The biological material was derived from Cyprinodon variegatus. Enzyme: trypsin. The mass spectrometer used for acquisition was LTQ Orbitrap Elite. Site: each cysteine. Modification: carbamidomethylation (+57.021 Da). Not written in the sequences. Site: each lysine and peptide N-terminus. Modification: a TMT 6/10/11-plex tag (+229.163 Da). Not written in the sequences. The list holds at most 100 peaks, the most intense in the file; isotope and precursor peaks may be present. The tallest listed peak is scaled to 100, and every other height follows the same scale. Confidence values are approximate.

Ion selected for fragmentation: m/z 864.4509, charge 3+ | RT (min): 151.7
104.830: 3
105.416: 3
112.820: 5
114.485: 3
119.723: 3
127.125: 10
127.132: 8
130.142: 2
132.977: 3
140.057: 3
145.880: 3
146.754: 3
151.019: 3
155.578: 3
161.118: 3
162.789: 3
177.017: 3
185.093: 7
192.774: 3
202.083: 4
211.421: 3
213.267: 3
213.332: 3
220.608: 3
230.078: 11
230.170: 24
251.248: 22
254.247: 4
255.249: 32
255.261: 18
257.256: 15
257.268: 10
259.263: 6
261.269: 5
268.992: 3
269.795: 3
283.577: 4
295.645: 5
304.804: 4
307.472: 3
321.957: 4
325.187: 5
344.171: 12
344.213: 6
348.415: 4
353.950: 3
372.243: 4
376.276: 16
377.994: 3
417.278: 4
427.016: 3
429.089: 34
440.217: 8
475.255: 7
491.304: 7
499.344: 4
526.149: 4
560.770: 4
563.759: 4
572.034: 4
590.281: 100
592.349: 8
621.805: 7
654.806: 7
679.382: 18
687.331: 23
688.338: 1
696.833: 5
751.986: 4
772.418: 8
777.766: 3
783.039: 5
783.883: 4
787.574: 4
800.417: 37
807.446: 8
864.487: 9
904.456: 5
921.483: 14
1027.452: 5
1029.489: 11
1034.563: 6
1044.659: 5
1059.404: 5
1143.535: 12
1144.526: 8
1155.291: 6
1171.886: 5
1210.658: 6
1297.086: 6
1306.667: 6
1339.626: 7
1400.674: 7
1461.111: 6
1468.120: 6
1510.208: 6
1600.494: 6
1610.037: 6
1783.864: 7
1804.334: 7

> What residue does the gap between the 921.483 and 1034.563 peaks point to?
The separation is 113.080, consistent with leucine or isoleucine (L/I) at residue mass 113.084.

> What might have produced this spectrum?
NMDPLNDNVTTLLNQSTDK
ID confidence: 99%

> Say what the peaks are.
590.28: b3, 800.42: b5, 230.17: intact tag, 687.33: b4, 679.38: y4, 376.28: y1, 921.48: y6, 1143.54: b8, 1029.49: b7, 127.13: tag reporter, 127.13: tag reporter, 440.22: internal DPLN, 807.45: y5, 592.35: y3, 772.42: a5, 475.26: b2, 491.30: y2, 1034.56: y7, 344.21: b1, 325.19: internal PLN, 904.46: y6-NH3, 130.14: tag reporter, 688.34: b4 isotope

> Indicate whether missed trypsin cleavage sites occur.
Missed cleavages: none.

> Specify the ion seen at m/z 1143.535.
Peak m/z 1143.535 -> b8: the first 8 residues (NMDPLNDN), charge 1+.

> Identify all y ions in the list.
y1, y2, y3, y4, y5, y6 and y7.

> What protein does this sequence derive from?
Myosin-9 (A0A3Q2DV74), residues 589 to 607.